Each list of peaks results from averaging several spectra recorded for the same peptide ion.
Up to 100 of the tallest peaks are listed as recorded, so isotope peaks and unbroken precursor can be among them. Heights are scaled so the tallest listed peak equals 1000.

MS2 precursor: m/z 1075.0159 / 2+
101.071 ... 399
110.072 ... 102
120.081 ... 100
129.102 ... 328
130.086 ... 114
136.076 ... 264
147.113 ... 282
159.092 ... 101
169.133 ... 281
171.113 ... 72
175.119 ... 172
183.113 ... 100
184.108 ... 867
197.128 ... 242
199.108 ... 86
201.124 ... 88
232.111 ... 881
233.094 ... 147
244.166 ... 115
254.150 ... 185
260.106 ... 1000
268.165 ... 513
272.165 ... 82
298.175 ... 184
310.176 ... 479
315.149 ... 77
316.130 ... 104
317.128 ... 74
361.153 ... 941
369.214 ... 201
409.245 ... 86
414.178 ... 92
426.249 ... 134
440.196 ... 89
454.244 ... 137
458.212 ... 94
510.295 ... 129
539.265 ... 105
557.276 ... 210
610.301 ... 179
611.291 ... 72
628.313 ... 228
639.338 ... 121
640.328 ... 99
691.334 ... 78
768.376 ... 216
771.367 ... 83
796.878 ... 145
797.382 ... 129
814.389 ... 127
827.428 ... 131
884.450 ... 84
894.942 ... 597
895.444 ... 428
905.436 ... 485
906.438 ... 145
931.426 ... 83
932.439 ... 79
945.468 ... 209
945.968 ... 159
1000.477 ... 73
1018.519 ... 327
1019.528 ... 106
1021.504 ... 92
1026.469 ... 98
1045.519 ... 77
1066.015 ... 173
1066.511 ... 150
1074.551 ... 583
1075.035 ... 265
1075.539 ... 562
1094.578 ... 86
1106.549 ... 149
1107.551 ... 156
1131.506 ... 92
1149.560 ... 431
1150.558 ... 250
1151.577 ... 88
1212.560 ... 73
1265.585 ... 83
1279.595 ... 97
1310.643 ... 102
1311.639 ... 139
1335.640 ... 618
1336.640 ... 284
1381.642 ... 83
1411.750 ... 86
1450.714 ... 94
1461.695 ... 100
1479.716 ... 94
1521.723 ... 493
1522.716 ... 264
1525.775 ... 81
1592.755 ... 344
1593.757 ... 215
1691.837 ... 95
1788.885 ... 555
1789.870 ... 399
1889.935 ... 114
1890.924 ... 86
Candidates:
* AM[+57.0215]TPVAWWMLHEETVYK: confident, 98%
Explained intensity: 72% | Backbone bonds with an ion: 15 of 16 | Source protein: Acid stress chaperone HdeB (hdeB, P0AET2)
What each peak is: 147.113 (y1); 310.176 (y2); 409.245 (y3); 510.295 (y4); 639.338 (y5); 768.376 (y6); 905.436 (y7); 1018.519 (y8); 1149.560 (y9); 1335.640 (y10); 1521.723 (y11); 1592.755 (y12); 796.878 (y12++); 1691.837 (y13); 1788.885 (y14); 894.942 (y14++); 1889.935 (y15); 945.468 (y15++); 260.106 (b2); 361.153 (b3); 458.212 (b4); 557.276 (b5); 628.313 (b6); 814.389 (b7); 1000.477 (b8); 1131.506 (b9); 1381.642 (b11); 691.334 (b11++); 129.102 (y1-H2O); 130.086 (y1-NH3); 440.196 (b4-H2O); 539.265 (b5-H2O); 610.301 (b6-H2O); 232.111 (a2); 1066.015 (precursor-H2O++); 169.133 (PV-CO internal); 171.113 (VA internal); 183.113 (TV-H2O internal); 197.128 (PV internal); 199.108 (TP internal); 201.124 (TV internal); 268.165 (PVA internal); 298.175 (TPV internal); 369.214 (TPVA internal); 454.244 (PVAW internal); 640.328 (PVAWW internal); 771.367 (PVAWWM internal); 110.072 (imm. H); 136.076 (imm. Y); 159.092 (imm. W); 797.382 (y12++ isotope); 895.444 (y14++ isotope); 906.438 (y7 isotope); 945.968 (y15++ isotope); 1019.528 (y8 isotope); 1066.511 (precursor-H2O++ isotope); 1150.558 (y9 isotope); 1151.577 (y9 2nd isotope); 1336.640 (y10 isotope); 1522.716 (y11 isotope); 1593.757 (y12 isotope); 1789.870 (y14 isotope); 1890.924 (y15 isotope)

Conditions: Sample source (organism): Escherichia coli. These are HCD spectra.